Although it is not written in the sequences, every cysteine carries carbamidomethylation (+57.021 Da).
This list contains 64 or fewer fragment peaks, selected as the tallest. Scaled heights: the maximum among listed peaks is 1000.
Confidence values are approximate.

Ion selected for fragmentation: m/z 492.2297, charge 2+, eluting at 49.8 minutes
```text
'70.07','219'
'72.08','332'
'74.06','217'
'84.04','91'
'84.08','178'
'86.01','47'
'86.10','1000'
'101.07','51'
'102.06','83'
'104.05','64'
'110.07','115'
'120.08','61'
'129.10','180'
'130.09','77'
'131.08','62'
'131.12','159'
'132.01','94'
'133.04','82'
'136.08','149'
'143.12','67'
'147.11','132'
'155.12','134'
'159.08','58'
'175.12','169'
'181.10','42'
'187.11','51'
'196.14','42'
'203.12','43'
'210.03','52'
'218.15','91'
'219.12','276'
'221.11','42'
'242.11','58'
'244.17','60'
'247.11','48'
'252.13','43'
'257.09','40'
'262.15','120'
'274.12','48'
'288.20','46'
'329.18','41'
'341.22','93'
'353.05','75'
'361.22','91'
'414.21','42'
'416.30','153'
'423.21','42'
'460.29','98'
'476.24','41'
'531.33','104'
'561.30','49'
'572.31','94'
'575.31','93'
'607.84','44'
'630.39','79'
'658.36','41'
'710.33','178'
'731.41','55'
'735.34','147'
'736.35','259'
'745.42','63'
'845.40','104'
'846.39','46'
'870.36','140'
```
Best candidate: ICSFEEAK [99%]
Elemental formula: C42H66N10O15S; Theoretical neutral mass: 982.4430 Da; Precursor mass error: +1.9 ppm; Intensity explained: 34%; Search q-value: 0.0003; Protein's organism: Mus musculus
Ion assignments:
- imm E-H2O, 84.04
- imm K-NH3, 84.08
- imm L/I, 86.10
- imm E, 102.06
- imm F, 120.08
- y1-H2O+, 129.10
- y1-NH3+, 130.09
- imm C(cam), 133.04
- y1+, 147.11
- y2+, 218.15
- b2+, 274.12
- y3-H2O+, 329.18
- y4+, 476.24
- y6+, 710.33
- y7+, 870.36
Probably mixed in: M(ox)VCDVVSR, 2+, precursor 491.23. Ions: y1+ 175.12, b2+ 247.11, y2+ 262.15, y3+ 361.22, y4+ 460.29, y5+ 575.31, y6+ 735.34

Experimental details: The sample originates from Mus musculus. The sample: material: whole brain lysate immunoprecipitate; treatment: anti-Gαo IP, GDP; dose: 100 µM nucleotide; extract: gel plug in-gel tryptic digest. For digestion, trypsin was used. Tandem mass spectra were obtained on Q Exactive Plus by means of HCD fragmentation.